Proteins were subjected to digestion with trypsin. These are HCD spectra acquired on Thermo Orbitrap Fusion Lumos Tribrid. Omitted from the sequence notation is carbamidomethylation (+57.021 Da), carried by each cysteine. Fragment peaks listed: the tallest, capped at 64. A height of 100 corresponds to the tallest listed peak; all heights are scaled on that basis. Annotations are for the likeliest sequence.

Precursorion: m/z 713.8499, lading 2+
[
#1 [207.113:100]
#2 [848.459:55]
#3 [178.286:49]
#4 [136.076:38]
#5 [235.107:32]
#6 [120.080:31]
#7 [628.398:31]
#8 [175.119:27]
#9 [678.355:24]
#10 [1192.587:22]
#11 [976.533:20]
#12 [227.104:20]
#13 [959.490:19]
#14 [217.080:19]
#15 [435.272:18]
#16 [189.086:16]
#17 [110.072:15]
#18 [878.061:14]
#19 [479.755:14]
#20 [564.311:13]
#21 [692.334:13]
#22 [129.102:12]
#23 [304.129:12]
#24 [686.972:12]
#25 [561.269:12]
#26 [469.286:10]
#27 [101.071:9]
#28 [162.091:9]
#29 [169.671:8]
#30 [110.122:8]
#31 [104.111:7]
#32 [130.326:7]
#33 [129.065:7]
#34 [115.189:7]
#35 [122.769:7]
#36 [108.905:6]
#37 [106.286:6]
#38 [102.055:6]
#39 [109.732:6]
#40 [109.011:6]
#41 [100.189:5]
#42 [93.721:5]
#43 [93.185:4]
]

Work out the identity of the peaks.
ion	m/z
imm Q	101.071
imm E	102.055
imm F	120.080
y1	175.119
internal-SE-CO	189.086
a2	207.113
internal-SE	217.080
b2	235.107
b3-H2O	304.129
y3	435.272
y8-H2O++	479.755
y4	564.311
y5	678.355
y7	848.459
y8-NH3	959.490
y8	976.533
y10	1192.587

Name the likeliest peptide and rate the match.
{"SFSEQGINEFLR": "almost certain, 99%"}

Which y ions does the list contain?
y1, y3, y4, y5, y7, y8 and y10.

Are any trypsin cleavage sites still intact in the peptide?
No.

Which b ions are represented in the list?
b2.

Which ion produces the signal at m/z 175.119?
m/z 175.119 corresponds to y1, i.e. the last residue (R), charge 1+.